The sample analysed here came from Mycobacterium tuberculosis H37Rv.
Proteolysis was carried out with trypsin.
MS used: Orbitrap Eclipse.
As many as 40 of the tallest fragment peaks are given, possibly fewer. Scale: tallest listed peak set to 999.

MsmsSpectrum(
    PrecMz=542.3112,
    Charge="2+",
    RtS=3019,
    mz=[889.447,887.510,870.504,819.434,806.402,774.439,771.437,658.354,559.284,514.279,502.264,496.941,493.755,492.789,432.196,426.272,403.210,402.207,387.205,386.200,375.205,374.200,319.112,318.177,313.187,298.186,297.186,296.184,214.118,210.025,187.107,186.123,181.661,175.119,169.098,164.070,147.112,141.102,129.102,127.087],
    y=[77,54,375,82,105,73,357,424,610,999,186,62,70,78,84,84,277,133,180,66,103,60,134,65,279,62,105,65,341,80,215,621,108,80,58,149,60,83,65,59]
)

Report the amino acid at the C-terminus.
The residue is lysine (K).

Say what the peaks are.
y1 +K (147.112) | y4 +GGG (318.177) | y6 +PS (502.264) | y7 +G (559.284) | y8 +V (658.354) | y9 +L (771.437) | y10 +V (870.504) | b2 +NV (214.118) | b3 +V (313.187) | b4 +L (426.272) | y1-H2O (129.102) | y2-NH3 (187.107) | a2 (186.123)

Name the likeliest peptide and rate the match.
NVVLVGPSGGGK [99%]

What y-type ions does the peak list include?
y1, y4, y6, y7, y8, y9 and y10.

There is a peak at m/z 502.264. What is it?
m/z 502.264 is labelled y6, which refers to the last 6 residues (PSGGGK), charge 1+.

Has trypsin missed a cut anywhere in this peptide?
No site was missed.